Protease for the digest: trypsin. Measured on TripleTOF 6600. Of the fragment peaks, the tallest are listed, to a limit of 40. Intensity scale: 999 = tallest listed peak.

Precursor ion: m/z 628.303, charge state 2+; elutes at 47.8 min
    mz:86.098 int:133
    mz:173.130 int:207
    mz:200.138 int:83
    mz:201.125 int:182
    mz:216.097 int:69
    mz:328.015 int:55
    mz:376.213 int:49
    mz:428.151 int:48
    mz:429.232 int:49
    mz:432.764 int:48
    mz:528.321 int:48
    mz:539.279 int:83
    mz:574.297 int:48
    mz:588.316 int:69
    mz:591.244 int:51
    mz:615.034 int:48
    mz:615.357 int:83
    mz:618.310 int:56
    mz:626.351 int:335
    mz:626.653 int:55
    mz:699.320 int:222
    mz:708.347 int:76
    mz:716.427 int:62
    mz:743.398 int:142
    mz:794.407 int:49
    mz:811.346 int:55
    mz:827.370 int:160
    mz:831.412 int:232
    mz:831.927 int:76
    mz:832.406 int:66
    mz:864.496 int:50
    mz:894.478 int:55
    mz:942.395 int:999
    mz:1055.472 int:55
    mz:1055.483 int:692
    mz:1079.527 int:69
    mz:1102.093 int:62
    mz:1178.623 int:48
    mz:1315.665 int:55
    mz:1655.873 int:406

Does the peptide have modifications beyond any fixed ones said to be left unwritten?
Yes. To be listed: carbamidomethylation on C6.

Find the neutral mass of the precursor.
1254.591 Da, where the mass equals 2 times (m/z − 1.00728).

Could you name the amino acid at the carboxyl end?
Residue: lysine (K).

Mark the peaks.
ion	m/z
y4	376.213
y5 +Y	539.279
y6 +C(cam)	699.320
y7 +Q	827.370
y8 +D	942.395
y9 +I	1055.483
b2 +SI	201.125
b4 +ID	429.232
y2-18	200.138
a2	173.130
Imm-L/I	86.098

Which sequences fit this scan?
SIIDQC(cam)YGTAK (prob. 99%)
Looks chimeric with: NIGIVAHVDAGKTTTTER, charge 3, m/z 628.34; its peaks: y6 708.347, y10 1079.527, y12 1315.665, y16 1655.873